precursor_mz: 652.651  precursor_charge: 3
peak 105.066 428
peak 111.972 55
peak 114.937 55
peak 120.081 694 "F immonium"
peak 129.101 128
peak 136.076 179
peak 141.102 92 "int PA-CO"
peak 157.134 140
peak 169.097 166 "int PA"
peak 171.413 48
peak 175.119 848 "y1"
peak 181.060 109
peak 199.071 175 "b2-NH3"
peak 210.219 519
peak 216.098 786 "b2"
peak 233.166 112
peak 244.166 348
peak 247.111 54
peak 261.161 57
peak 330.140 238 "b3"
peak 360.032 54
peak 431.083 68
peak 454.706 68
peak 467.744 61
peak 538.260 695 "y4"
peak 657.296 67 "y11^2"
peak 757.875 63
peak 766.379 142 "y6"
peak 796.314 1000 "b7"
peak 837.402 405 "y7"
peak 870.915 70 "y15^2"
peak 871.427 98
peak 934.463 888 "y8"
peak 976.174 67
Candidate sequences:
#1 SQNIVTDLLPALDSFER and a calcium ion in place of two protons (+37.947 Da), position not fixed by the fragments [probable]
Source protein: Protein GrpE (grpE, P15874); Position in protein: 82-98; Taxon: Bacillus subtilis

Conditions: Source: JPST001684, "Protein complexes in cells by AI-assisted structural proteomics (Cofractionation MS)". Sample: Bacillus subtilis subsp. subtilis str. 168. Experimental condition: strain: 168. Proteins were digested with trypsin. The peptides were measured on Q Exactive.